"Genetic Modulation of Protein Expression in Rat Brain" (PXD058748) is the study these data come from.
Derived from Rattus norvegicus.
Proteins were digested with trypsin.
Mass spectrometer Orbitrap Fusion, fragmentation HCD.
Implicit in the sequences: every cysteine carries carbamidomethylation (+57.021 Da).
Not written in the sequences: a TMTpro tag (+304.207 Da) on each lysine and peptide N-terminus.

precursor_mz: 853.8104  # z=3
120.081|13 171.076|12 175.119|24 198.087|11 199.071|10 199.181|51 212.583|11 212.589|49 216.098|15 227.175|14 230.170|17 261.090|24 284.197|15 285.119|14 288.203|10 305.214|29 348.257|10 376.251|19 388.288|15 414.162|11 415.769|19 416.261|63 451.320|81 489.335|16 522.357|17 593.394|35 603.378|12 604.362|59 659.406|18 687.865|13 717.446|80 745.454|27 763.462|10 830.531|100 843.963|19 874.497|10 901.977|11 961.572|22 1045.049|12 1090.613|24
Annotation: y1 +K at 451.320, y2 +A at 522.357, y3 +A at 593.394, b1 +A at 376.251, b2 +L at 489.335, b3 +D at 604.362, b4 +L at 717.446, b5 +L at 830.531, b6 +M at 961.572, b7 +E at 1090.613, y5-CH4SO at 763.462, a1 at 348.257, int. NT-H2O at 198.087, int. LL-CO at 199.181, int. NT at 216.098, int. LL at 227.175, int. ME at 261.090, cleaved tag at 305.214
Interpretation: ALDLLMESNTIVQSM[Oxidation]AAK
Chance of being right: 0.90
Competing matches: none
Precursor mass error: +5.8 ppm | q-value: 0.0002 | Protein match: Glycine C-acetyltransferase (Gcat, A0A0G2K2Q2) | Taxon: Rattus norvegicus | Neutral mass: 2558.409 Da | Order not fixed by the main ion series: S8-M15